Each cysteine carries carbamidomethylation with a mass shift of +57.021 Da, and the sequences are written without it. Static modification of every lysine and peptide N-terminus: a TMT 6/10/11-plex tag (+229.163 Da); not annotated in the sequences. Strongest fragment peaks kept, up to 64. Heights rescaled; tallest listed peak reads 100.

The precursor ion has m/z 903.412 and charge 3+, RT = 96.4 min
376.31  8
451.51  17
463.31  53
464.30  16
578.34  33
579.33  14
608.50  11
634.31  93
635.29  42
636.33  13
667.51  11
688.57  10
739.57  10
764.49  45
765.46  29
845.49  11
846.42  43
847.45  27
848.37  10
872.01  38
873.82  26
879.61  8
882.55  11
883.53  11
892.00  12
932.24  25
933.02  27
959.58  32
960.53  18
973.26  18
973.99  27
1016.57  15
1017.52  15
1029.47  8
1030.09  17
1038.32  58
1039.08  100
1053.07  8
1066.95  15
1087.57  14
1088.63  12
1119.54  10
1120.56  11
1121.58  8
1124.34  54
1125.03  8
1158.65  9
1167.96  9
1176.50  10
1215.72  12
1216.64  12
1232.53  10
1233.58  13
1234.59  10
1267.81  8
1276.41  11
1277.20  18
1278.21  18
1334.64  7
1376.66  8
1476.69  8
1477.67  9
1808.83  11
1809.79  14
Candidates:
1. ECDPDLCLTCGAADHWDSK, probability 99%
PTMs: only the fixed ones; Chemical formula: C107[13C]8H176N28[15N]2O39S3; Calculated mass: 2707.2082 Da; Intensity explained: 54%; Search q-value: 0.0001; Protein match: Histone-lysine N-methyltransferase EZH2 (EZH2, Q15910); Location: 579-597; Neutral mass: 2707.214 Da
Marked peaks:
m/z 376.31: y1
m/z 463.31: y2
m/z 578.34: y3
m/z 764.49: y4
m/z 451.51: y5(2+)
m/z 1016.57: y6
m/z 1087.57: y7
m/z 1158.65: y8
m/z 1215.72: y9
m/z 608.50: y9(2+)
m/z 688.57: y10(2+)
m/z 1476.69: y11
m/z 932.24: y14(2+)
m/z 1038.32: y16(2+)
m/z 634.31: b3
m/z 846.42: b5
m/z 959.58: b6
m/z 1119.54: b7
m/z 1232.53: b8
m/z 667.51: b9(2+)
m/z 973.26: b15(2+)
m/z 464.30: y2 13C
m/z 579.33: y3 13C
m/z 635.29: b3 13C
m/z 765.46: y4 13C
m/z 847.45: b5 13C
m/z 960.53: b6 13C
m/z 1088.63: y7 13C
m/z 1477.67: y11 13C

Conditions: Sampled organism(s): Homo sapiens. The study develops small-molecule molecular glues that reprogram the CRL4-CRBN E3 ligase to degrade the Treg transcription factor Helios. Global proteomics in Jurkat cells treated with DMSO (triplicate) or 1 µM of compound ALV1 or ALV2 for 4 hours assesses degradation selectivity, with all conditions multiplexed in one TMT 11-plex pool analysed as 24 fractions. Sample conditions: run type: fraction series; strain: Jurkat; material: cells; health: T-cell acute lymphoblastic leukemia cell line; time: 4 hours; tmt channels: vehicle (DMSO) x3, ALV1 1 µM, ALV2 1 µM; fraction: 8. Proteolysis: trypsin. How were the spectra acquired? On Orbitrap Fusion Lumos, using CID. Fragment m/z values are accurate only to about 0.5.